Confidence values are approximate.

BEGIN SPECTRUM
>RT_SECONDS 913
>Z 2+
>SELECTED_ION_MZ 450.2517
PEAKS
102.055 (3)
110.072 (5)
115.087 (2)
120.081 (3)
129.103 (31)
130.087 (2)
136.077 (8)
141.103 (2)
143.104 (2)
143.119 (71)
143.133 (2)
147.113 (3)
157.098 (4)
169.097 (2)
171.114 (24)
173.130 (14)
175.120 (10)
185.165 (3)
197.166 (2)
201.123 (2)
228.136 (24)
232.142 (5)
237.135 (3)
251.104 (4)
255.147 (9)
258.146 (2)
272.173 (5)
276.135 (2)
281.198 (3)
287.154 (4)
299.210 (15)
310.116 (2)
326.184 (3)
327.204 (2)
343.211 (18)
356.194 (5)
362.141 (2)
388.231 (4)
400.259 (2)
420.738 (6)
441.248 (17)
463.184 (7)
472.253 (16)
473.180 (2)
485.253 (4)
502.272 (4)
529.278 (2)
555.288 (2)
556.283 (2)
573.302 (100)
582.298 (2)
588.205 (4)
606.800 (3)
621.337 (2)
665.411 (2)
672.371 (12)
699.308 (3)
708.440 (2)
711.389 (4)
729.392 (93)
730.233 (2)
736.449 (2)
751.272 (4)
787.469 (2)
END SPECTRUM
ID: GLGVTEAPR - 99%
Modifications: none | Monoisotopic mass: 898.4872 Da | Precursor error: +1.8 ppm | Explained intensity: 81% | Backbone bonds with an ion: 7 of 8 | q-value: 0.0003 | Source protein: (Fe-S)-binding protein (C3Y92_09480, A0A4P6HN49) | Location: 620-628 | Residues the ladder does not order: G1-L2
Peak identities:
ion	m/z
y5	573.30
y7	729.39
a2	143.12
int GV-CO	129.10
b2	171.11
b3	228.14
y3	343.21
precursor-H2O++	441.25
y4	472.25
a4	299.21
int VT-CO	173.13
y6	672.37
y1	175.12
y2-NH3	255.15
y2	272.17
y7-H2O++	356.19
y5++	287.15
int GV	157.10
y7-H2O	711.39
imm(E)	102.06
y3-NH3	326.18
int AP-CO	141.10
int VT	201.12
int AP	169.10
b4	327.20
int GVT	258.15
y5-H2O	555.29
Probably mixed in: DYGHDYPNGVGR [z=3] - y2 232.14, y4 388.23, b4 473.18, b5 588.21, b6 751.27

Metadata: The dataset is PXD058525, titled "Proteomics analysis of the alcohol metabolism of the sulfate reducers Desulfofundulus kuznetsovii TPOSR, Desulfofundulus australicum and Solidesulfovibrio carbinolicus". Recorded for this sample: material: cells; genotype: wild type; treatment: electron donor: methanol; dose: 20 mM; medium: sulfate basal medium with cobalt and vitamin B12; time: mid-exponential phase. The protein sample was treated with trypsin for digestion. Data were collected with HCD fragmentation on Orbitrap Exploris 480.